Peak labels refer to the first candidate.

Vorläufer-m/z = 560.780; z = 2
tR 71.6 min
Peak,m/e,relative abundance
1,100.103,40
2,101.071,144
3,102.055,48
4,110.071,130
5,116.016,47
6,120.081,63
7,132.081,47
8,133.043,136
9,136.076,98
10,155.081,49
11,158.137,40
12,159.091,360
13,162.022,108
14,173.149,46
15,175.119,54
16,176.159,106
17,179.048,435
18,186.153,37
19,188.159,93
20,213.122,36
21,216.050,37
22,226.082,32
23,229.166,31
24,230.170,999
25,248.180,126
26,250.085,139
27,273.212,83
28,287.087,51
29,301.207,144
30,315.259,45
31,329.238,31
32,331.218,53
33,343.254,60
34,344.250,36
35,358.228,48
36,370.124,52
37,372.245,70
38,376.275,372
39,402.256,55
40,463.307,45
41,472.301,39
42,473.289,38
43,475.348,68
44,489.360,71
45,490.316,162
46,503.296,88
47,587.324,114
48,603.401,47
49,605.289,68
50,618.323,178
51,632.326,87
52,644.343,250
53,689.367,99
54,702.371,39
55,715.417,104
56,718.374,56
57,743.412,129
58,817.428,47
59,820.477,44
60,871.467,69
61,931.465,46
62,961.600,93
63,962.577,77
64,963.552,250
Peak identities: 179.048 is y(1), 250.085 is y(2), 343.254 is b(1), 472.301 is b(2), 587.324 is b(3), 644.343 is b(4), 743.412 is b(5), 871.467 is b(6), 315.259 is a(1), 715.417 is a(5), 101.071 is immonium Q, 102.055 is immonium E, 133.043 is immonium C(cam), 230.170 is cleaved tag
Sequences that fit:
#1 (+229.16)-IEDGVQAC(+57.02) | high, 99%
Mods: a TMT 6/10/11-plex tag on the N-terminus and carbamidomethylation on C8 | Chemical formula: C43[13C]4H78N11[15N]O17S | Backbone bonds with an ion: 7 of 7 | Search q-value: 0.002 | Protein: Fc gamma binding protein (FCGBP, A0A3Q2I7S8) | Measured neutral mass: 1119.545 Da | Peptide ends: one end was not made by the enzyme | Residues whose order the peaks leave open: none

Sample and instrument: Derived from Equus caballus. Sample conditions: material: saliva; mixed conditions: acute abdominal disease and healthy horses with pooled internal standard. Proteins were digested with trypsin. Instrument of acquisition: Q Exactive Plus.